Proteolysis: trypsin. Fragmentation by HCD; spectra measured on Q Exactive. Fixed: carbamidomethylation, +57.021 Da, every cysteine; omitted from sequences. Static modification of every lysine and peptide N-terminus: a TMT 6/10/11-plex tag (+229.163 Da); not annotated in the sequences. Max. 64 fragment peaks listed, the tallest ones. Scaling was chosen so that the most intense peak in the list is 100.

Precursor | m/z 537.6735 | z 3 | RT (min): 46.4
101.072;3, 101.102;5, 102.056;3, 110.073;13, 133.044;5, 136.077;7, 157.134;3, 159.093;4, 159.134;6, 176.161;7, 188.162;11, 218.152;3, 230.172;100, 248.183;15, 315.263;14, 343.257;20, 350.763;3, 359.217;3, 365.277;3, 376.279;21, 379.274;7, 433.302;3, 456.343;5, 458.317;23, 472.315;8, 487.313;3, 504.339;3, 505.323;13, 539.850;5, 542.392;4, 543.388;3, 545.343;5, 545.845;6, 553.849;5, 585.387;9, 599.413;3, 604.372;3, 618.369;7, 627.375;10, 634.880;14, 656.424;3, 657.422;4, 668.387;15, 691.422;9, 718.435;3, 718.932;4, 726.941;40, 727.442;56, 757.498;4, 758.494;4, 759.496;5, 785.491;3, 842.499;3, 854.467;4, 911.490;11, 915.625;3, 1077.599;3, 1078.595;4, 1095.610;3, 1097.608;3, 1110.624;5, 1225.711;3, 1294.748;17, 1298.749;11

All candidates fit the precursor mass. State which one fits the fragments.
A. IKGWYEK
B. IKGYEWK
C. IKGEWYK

IKGWYEK (A). The counts of b and y ions that match are 12 for A, 8 for B and 8 for C.

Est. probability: 99%
Interpreted peaks:
102.056	immonium E
136.077	immonium Y
159.093	immonium W
230.172	whole tag
315.263	a1
343.257	b1
350.763	b2^2
376.279	y1
379.274	b3^2
472.315	b4^2
487.313	y2-18
505.323	y2
553.849	b5^2
618.369	b6^2
634.880	y6^2
668.387	y3
854.467	y4
911.490	y5